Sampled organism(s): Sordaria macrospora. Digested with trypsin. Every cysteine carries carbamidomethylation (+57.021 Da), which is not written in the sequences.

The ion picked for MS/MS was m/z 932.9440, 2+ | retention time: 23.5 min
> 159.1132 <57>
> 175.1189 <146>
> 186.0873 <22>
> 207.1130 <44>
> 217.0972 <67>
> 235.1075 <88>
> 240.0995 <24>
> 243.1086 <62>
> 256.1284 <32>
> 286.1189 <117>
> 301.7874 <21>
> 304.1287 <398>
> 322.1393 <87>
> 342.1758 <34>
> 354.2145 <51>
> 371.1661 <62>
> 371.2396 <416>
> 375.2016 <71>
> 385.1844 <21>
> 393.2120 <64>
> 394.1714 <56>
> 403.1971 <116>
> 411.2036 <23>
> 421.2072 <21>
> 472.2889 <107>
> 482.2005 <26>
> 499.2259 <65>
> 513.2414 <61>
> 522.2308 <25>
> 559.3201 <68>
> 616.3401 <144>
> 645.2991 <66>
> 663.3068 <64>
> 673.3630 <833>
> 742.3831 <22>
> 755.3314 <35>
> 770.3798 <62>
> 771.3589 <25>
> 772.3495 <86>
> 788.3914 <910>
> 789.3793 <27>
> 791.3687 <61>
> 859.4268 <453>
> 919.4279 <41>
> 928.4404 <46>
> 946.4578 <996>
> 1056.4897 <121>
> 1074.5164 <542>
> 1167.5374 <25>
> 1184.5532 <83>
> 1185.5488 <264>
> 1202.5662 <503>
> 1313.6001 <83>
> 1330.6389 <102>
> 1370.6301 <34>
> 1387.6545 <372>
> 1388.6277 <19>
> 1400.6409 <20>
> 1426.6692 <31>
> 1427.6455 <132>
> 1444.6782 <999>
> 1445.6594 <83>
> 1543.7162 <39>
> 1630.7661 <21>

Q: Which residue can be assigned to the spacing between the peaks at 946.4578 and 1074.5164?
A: Difference 128.0586, in line with glutamine (Q) (residue mass 128.0586).

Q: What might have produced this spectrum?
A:
- FSSVGGQQQSAN(deam)GGSTPVR: almost certain, 99%

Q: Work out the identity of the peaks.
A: 1444.6782 y15, 946.4578 y10, 788.3914 y8, 673.3630 y7, 1074.5164 y11, 1202.5662 y12, 859.4268 y9, 371.2396 y3, 304.1287 b3-H2O, 1387.6545 y14, 1185.5488 y12-NH3, 175.1189 y1, 616.3401 y6, 1427.6455 y15-NH3, 403.1971 b4-H2O, 472.2889 y4, 1330.6389 y13, 235.1075 b2, 322.1393 b3, 1313.6001 y13-NH3, 1184.5532 y12-H2O, 559.3201 y5, 217.0972 b2-H2O, 645.2991 b7-H2O, 393.2120 a4, 663.3068 b7, 243.1086 internal GGQ, 770.3798 y8-H2O, 371.1661 internal GGQQ, 791.3687 b8, 354.2145 y3-NH3, 928.4404 y10-H2O, 207.1130 a2, 919.4279 b9, 342.1758 internal VGGQ, 1370.6301 y14-NH3, 1426.6692 y15-H2O, 771.3589 y8-NH3, 186.0873 internal GQ, 421.2072 b4, 1630.7661 y17, 385.1844 internal QQQ

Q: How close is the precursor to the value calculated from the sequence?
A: Theoretical m/z 932.9428; mass error +1.2 ppm.

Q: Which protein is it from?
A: Serine/threonine-protein phosphatase 2A 56 kDa regulatory subunit (SMACR_02633, A0A8S9A3A6), residues 94 to 112.

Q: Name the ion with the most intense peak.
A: That peak, m/z 1444.6782, is y15: the last 15 residues (GGQQQSANGGSTPVR), charge 1+.

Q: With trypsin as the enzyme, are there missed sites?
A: No.